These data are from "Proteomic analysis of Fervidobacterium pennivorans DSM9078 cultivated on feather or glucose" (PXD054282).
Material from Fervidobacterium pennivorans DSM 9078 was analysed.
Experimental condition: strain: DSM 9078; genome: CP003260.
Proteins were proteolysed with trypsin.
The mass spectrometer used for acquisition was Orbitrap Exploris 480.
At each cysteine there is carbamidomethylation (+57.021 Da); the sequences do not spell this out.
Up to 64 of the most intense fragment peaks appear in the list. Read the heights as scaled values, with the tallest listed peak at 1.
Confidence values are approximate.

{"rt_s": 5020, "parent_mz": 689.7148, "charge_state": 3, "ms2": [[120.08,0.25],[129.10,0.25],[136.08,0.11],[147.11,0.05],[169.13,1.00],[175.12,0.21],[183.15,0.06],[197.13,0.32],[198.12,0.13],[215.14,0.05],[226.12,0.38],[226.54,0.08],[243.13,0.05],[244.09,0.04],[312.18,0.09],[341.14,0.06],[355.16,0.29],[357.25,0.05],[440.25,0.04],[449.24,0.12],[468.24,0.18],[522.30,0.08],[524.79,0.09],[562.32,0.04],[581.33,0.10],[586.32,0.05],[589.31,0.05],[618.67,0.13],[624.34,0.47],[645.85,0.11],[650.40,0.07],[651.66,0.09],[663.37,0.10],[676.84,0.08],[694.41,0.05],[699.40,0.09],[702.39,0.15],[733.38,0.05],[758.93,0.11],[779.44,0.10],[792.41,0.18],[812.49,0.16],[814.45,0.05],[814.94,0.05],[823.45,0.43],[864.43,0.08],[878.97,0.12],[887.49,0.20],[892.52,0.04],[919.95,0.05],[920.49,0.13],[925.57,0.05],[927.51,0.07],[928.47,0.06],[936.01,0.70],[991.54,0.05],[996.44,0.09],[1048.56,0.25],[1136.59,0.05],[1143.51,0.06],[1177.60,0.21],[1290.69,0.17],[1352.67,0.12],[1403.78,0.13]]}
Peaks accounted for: y1 (175.12), y2 (312.18), y3 (449.24), y4 (562.32), y5 (663.37), y6 (792.41), y8 (991.54), y9 (1048.56), y9(2+) (524.79), y10 (1177.60), y10(2+) (589.31), y11 (1290.69), y11(2+) (645.85), y12 (1403.78), y12(2+) (702.39), y13(2+) (758.93), y14(2+) (823.45), y15(2+) (887.49), y16(2+) (936.01), y16(3+) (624.34), b2 (197.13), y14-H2O(2+) (814.45), y14-NH3(2+) (814.94), y15-NH3(2+) (878.97), a2 (169.13), PQ-CO internal (198.12), TI internal (215.14), PQ internal (226.12), EI internal (243.13), PQE internal (355.16), PQEI internal (468.24), PQEIL internal (581.33), PQEILL internal (694.41)
Possible sequences:
- PVPQEILLEGAKETIHHR | almost certain
Formula: C92H151N27O27
Theoretical neutral mass: 2066.1273 Da
Error: -2.3 ppm
Share of listed intensity explained: 71%
Bond coverage: 15 of 17
Organism: Fervidobacterium pennivorans